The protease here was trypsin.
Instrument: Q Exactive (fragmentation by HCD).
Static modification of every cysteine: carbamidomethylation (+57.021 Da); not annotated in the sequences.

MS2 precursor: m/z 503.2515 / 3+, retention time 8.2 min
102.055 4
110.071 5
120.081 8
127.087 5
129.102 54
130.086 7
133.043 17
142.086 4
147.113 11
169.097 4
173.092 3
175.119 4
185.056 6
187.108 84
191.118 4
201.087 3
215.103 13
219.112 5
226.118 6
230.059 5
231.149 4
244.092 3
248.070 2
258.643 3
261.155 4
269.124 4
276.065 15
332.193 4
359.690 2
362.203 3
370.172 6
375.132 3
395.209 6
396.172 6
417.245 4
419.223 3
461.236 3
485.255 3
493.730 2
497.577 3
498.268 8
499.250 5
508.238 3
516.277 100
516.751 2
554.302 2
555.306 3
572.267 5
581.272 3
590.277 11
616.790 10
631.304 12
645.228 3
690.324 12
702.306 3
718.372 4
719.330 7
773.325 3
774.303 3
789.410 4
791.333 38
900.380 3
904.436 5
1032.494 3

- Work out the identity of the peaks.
    102.055 imm. E
  120.081 imm. F
  129.102 y1-H2O+
  130.086 y1-NH3+
  147.113 y1+
  261.155 y2+
  332.193 y3+
  359.690 y6++
  395.209 y7++
  461.236 y4+
  497.577 precursor-NH3+++
  508.238 y9-NH3++
  516.751 y9++
  572.267 y5-H2O+
  581.272 y10++
  590.277 y5+
  616.790 y11++
  690.324 y12++
  702.306 b6-NH3+
  718.372 y6+
  719.330 b6+
  789.410 y7+
  904.436 y8+
  1032.494 y9+

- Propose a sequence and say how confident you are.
  KFAEQDAKEEANK (prob. 99%)

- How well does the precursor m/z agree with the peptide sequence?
  Referenced to the computed m/z of 503.2511, the error is +0.8 ppm.

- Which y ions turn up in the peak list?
  y1, y2, y3, y4, y5, y6, y7, y8, y9, y10, y11 and y12.

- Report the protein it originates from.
  Peptidyl-prolyl cis-trans isomerase FKBP5 (FKBP5, Q13451), residues 415 to 427.

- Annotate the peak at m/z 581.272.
  The annotation at m/z 581.272 is y10++, which stands for the last 10 residues (EQDAKEEANK), charge 2+.